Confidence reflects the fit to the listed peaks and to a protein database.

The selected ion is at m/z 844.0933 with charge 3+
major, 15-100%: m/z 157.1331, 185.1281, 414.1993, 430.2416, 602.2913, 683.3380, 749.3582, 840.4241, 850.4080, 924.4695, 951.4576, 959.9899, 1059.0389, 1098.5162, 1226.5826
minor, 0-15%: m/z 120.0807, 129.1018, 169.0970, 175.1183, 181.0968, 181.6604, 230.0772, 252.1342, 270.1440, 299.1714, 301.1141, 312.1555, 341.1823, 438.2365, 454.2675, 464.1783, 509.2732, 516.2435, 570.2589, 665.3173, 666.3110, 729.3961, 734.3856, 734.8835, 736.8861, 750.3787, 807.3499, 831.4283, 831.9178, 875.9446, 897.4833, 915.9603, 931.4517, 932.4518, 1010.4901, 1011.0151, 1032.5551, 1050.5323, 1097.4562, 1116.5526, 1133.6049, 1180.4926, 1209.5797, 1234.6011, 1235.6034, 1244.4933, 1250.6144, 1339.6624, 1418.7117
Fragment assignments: {"175.1183": "y1 +R", "430.2416": "y4 +PTG", "602.2913": "y6 +GD", "749.3582": "y7 +F", "850.4080": "y8 +T", "951.4576": "y9 +T", "1098.5162": "y10 +F", "1226.5826": "y11 +Q", "1339.6624": "y12 +L", "734.3856": "y13++ +K", "840.4241": "y15++ +PD", "875.9446": "y16++ +A", "924.4695": "y17++ +P", "959.9899": "y18++ +A", "1059.0389": "y20++ +PT", "1116.5526": "y21++ +D", "185.1281": "b2 +LA", "299.1714": "b3 +N", "414.1993": "b4 +D", "683.3380": "b7 +PTA", "915.9603": "y17-NH3++", "1050.5323": "y20-NH3++", "666.3110": "b7-NH3", "931.4517": "b10-NH3", "157.1331": "a2", "169.0970": "internal AP", "230.0772": "internal ND", "252.1342": "internal PTA-H2O", "270.1440": "internal PTA", "301.1141": "internal AND", "341.1823": "internal PDK", "438.2365": "internal PTAPA", "454.2675": "internal PDKL", "509.2732": "internal PAPDK", "729.3961": "internal PDKLQF", "120.0807": "immonium F", "734.8835": "y13++ isotope"}
Candidate sequences:
* LANDPTAPAPDKLQFTTFGDPTGR: very strong
Theoretical neutral mass: 2529.2500 Da
Precursor mass error: +3.2 ppm
Matched intensity: 79%
Bond coverage: 17 of 23
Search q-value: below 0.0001
From protein: Diacyltrehalose acyltransferase Chp2 (chp2, O50440)
Residues: 154-177
Protein's organism: Mycobacterium tuberculosis
Neutral mass: 2529.258 Da

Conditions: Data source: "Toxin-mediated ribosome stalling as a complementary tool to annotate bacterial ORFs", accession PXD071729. The sample originates from Mycobacterium tuberculosis H37Rv. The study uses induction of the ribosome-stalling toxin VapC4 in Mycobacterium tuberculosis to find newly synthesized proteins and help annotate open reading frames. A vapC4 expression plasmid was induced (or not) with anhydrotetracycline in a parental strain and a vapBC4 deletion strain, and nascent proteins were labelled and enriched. The protein sample was treated with trypsin for digestion. Source instrument: Orbitrap Eclipse.